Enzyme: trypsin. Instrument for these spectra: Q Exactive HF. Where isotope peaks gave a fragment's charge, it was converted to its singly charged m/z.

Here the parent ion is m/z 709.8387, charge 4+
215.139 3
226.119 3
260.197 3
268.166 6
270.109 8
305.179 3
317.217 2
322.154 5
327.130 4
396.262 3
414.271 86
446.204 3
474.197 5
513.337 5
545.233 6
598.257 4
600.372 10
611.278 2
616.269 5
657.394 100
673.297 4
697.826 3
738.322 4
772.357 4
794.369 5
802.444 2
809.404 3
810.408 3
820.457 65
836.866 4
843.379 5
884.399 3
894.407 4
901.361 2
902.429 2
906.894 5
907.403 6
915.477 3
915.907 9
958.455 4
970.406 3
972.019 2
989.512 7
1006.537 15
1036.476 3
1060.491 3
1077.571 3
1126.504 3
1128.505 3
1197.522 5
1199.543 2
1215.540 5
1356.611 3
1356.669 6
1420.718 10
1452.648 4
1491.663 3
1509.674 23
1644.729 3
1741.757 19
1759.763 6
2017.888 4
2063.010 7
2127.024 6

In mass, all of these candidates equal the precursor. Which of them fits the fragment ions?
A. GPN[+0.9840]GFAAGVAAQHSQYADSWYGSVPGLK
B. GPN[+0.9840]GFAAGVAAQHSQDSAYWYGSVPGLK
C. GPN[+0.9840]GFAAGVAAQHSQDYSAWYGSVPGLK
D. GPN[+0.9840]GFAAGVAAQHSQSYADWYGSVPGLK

Option C, GPN[+0.9840]GFAAGVAAQHSQDYSAWYGSVPGLK. Matched b and y ions stand at 17 for A, 18 for B, 21 for C and 18 for D.

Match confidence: 0.95
What each peak is:
mz,ion
260.197,y2
268.166,int PGL
270.109,b3
317.217,y3
327.130,b4
396.262,y4-H2O
414.271,y4
446.204,a5
474.197,b5
513.337,y5
545.233,b6
598.257,b7-H2O
600.372,y6
616.269,b7
657.394,y7
673.297,b8
697.826,b15 2+
772.357,b9
802.444,y8-H2O
820.457,y8
836.866,b17 2+
906.894,b19-H2O 2+
907.403,b19-H2O 2+ isotope
915.907,b19 2+
989.512,y9-NH3
1006.537,y9
1077.571,y10
1491.663,b16-H2O
1509.674,b16
1741.757,b18-H2O
1759.763,b18